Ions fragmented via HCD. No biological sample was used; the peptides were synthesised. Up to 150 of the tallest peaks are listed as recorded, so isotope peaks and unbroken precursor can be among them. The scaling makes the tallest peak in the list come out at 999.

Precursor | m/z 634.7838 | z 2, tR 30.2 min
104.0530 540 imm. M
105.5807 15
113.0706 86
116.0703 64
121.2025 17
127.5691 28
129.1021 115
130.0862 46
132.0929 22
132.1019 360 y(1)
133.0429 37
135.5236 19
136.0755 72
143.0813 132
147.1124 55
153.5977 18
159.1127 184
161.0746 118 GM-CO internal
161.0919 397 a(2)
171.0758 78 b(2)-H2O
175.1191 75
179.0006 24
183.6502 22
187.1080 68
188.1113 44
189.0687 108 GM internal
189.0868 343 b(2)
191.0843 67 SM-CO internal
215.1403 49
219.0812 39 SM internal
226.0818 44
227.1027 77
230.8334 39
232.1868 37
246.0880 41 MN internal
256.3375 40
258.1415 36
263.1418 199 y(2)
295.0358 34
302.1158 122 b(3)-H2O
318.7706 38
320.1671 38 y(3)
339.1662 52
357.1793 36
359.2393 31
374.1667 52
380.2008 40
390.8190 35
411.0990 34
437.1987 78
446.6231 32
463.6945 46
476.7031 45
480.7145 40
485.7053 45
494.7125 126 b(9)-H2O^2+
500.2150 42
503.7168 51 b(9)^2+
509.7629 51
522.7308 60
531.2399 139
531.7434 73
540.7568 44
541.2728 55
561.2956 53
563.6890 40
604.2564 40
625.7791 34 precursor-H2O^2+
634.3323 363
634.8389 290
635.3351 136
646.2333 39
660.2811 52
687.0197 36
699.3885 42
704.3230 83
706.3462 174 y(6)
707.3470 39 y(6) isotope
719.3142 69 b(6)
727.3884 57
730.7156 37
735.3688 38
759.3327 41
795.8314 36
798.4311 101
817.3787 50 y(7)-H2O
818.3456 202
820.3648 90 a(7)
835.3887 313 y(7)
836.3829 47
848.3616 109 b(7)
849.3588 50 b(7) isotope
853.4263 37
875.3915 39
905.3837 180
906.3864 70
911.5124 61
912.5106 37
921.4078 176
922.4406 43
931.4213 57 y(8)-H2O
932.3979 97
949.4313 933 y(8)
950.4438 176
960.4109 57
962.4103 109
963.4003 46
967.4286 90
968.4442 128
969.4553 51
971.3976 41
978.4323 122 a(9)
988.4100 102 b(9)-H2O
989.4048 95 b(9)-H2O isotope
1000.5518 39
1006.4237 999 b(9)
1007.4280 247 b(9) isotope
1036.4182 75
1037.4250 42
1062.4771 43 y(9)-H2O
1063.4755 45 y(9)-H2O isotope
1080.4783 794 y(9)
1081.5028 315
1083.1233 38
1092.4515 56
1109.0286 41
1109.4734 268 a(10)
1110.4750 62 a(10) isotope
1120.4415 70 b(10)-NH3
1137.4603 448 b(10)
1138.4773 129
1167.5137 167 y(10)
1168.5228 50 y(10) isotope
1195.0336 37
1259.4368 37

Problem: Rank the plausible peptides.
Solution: TSMNERETGML
Est. probability: 99%

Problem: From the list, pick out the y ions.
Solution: y1, y2, y3, y6, y7, y8, y9 and y10.